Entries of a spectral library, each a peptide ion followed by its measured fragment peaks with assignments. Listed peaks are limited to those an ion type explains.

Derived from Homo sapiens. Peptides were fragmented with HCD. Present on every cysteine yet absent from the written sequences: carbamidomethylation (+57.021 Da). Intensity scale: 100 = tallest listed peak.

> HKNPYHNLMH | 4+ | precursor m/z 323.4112
* mz:110.072 int:84 "Imm-H"
* mz:156.078 int:82 "y1"
* mz:181.602 int:6 "b3-H2O++"
* mz:182.094 int:79 "b3-NH3++"
* mz:190.607 int:18 "b3++"
* mz:200.606 int:7 "y3++"
* mz:230.620 int:6 "b4-NH3++"
* mz:233.130 int:16 "int PY-CO"
* mz:248.152 int:11 "b2-H2O"
* mz:257.627 int:9 "y4++"
* mz:259.799 int:31 "b6+++"
* mz:261.125 int:7 "int PY"
* mz:266.163 int:22 "b2"
* mz:269.109 int:10 "y2-H2O"
* mz:287.119 int:39 "y2"
* mz:297.815 int:8 "b7+++"
* mz:298.149 int:9 "b7+++ iso1"
* mz:304.480 int:58 "y7+++"
* mz:319.155 int:97 "precursor-NH3++++"
* mz:319.406 int:100 "precursor-NH3++++ iso1"
* mz:362.196 int:16 "b3-H2O"
* mz:363.179 int:13 "b3-NH3"
* mz:380.202 int:9 "b3"
* mz:389.195 int:62 "b6++"
* mz:398.187 int:6 "int PYH"
* mz:400.205 int:16 "y3"
* mz:407.689 int:21 "y6++"
* mz:437.704 int:6 "b7-NH3++"
* mz:446.218 int:29 "b7++"
* mz:447.706 int:14 "y7-NH3++"
* mz:456.216 int:48 "y7++"
* mz:497.224 int:8 "y4-NH3"
* mz:502.761 int:6 "b8++"
* mz:514.247 int:19 "y4"
* mz:640.323 int:6 "b5"
* mz:651.307 int:12 "y5"
Confidence: 99%

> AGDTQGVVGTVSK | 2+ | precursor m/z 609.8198
* mz:129.066 int:6 "b2"
* mz:147.113 int:2 "y1"
* mz:217.082 int:6 "int DT"
* mz:230.113 int:6 "int TQ"
* mz:234.145 int:18 "y2"
* mz:244.093 int:14 "b3"
* mz:327.130 int:14 "b4-H2O"
* mz:333.213 int:5 "y3"
* mz:345.140 int:23 "b4"
* mz:455.188 int:5 "b5-H2O"
* mz:473.200 int:6 "b5"
* mz:491.284 int:32 "y5"
* mz:590.350 int:50 "y6"
* mz:629.289 int:5 "b7"
* mz:689.419 int:7 "y7"
* mz:746.441 int:100 "y8"
* mz:857.473 int:19 "y9-NH3"
* mz:874.504 int:23 "y9"
Confidence: 99%